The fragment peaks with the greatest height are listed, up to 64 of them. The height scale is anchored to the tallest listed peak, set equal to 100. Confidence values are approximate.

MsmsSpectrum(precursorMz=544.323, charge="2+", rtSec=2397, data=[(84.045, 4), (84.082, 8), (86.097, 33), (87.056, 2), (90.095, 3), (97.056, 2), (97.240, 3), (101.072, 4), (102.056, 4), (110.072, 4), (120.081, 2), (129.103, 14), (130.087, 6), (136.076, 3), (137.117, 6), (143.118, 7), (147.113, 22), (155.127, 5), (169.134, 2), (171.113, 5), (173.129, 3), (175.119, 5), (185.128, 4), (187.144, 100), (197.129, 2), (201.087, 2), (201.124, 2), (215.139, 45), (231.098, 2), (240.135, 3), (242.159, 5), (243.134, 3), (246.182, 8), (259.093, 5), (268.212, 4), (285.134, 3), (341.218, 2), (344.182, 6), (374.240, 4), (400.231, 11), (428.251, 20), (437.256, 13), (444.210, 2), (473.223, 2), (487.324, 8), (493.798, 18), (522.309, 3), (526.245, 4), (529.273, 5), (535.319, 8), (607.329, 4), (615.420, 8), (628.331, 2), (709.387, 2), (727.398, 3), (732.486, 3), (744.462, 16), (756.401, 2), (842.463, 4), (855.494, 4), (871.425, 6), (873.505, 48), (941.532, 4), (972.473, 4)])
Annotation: y1 +K at 147.113 | y2 +V at 246.182 | y3 +Q at 374.240 | y4 +L at 487.324 | y5 +K at 615.420 | y6 +E at 744.462 | y7 +E at 873.505 | y7(2+) at 437.256 | y8(2+) +L at 493.798 | b2 +TL at 215.139 | b3 +E at 344.182 | b4 +E at 473.223 | b7 +KLQ at 842.463 | b8 +V at 941.532 | y1-H2O at 129.103 | y1-NH3 at 130.087 | y7-H2O at 855.494 | y7-H2O(2+) at 428.251 | b2-H2O at 197.129 | a2 at 187.144 | prec-H2O(2+) at 535.319 | int(EE-CO) at 231.098 | int(LE) at 243.134 | int(EE) at 259.093 | int(LQV) at 341.218 | imm(E-H2O) at 84.045 | imm(K-NH3) at 84.082 | imm(L/I) at 86.097 | imm(Q) at 101.072 | imm(E) at 102.056
Candidate: TLEEKLQVK (prob. 99%)
Backbone bonds with an ion: 8 of 8
Residues whose order the peaks leave open: none

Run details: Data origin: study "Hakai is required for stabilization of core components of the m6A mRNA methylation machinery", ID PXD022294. Organism(s): Drosophila melanogaster. S2R+ cells depleted by dsRNA over 6 days, MG132 for 6 h before RIPA lysis; SILAC heavy/light lysates mixed 1:1, in-gel trypsin digestion, C18 StageTips; LC-MS/MS on Q Exactive Plus, MaxQuant quantification. The sample: strain: S2R+; material: cells; silac mix: Hakai knockdown (heavy) vs lacZ control knockdown (light), forward. The proteins underwent trypsin digestion. MS/MS on Q Exactive Plus, fragmentation by HCD.